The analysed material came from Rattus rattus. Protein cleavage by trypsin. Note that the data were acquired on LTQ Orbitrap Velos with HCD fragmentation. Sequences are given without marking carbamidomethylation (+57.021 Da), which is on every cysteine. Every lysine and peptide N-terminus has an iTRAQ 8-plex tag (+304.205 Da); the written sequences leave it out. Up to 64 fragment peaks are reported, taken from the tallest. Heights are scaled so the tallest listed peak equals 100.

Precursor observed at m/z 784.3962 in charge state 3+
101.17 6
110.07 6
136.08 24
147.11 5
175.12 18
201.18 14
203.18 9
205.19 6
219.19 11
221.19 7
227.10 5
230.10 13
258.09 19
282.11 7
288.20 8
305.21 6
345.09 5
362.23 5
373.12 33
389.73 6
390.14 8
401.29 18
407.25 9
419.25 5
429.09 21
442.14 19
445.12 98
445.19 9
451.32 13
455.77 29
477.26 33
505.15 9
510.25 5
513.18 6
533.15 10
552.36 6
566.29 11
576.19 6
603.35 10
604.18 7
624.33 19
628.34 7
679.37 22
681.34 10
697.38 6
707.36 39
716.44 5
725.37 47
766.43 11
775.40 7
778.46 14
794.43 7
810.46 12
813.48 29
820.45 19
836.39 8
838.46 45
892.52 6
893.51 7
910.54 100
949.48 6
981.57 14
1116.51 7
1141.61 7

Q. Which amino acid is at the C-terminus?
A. The residue is arginine (R).

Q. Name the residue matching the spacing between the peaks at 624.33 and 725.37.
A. The distance between the peaks is 101.04, which fits the residue mass of threonine (T), 101.05.

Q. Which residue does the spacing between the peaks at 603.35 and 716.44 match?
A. Peak-to-peak difference 113.09; matches leucine or isoleucine (L/I), residue mass 113.08.

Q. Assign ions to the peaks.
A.
y1 175.12
y2 288.20
y3 401.29
y5 603.35
y6 716.44
y7 813.48
y7++ 407.25
y8 910.54
y8++ 455.77
y9 981.57
y10 1141.61
b1 362.23
b2 477.26
b3 624.33
b4 725.37
b5 838.46
y8-H2O 892.52
y8-NH3 893.51
b4-H2O 707.36
b5-H2O 820.45
a4 697.38
a5 810.46
internal PC-CO 230.10
internal PC 258.09
internal PCD 373.12
internal PPLSD 510.25
internal PCDC 533.15
internal PCDCA 604.18
whole tag 305.21

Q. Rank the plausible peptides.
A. GDFTIPCDCAPPLSDLLR (0.99)

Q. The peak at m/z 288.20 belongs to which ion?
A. The annotation at m/z 288.20 is y2, which stands for the last 2 residues (LR), charge 1+.

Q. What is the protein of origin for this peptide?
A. Serine/threonine-protein kinase STK11 (Stk11, D4AE59, Rattus norvegicus), residues 270 to 287.